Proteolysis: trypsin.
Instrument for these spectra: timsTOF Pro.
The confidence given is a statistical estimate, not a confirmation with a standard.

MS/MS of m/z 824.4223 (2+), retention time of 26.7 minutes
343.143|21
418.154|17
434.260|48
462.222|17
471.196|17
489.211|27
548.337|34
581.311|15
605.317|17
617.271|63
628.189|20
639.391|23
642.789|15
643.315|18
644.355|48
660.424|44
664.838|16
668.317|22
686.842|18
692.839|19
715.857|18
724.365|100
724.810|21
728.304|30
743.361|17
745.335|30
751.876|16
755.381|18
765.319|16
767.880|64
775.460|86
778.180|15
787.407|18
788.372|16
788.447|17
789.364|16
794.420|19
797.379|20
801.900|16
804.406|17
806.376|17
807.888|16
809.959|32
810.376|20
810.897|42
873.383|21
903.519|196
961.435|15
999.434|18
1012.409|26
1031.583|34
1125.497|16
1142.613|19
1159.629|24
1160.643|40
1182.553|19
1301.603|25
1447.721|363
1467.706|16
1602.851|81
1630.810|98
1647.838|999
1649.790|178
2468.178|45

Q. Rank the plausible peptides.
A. ISC(cam)QQQGADLLSVTK
Confidence: 99%

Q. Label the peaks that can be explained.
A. 1647.838 -> parent, 1447.721 -> y13, 903.519 -> y9, 724.365 -> y13^2+, 775.460 -> y7, 767.880 -> y14^2+, 617.271 -> b5, 644.355 -> y12^2+, 434.260 -> y4, 660.424 -> y6, 1031.583 -> y10, 745.335 -> b6, 728.304 -> b6-17, 489.211 -> b4, 1301.603 -> b12, 1159.629 -> y11, 343.143 -> b3-18, 873.383 -> b8, 1142.613 -> y11-17, 715.857 -> y13-17^2+, 471.196 -> b4-18

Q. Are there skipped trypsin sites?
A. None were missed.

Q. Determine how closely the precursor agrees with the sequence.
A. We calculate m/z 824.4222, so the error is +0.2 ppm.

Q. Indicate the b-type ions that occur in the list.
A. b4, b5, b6, b8 and b12.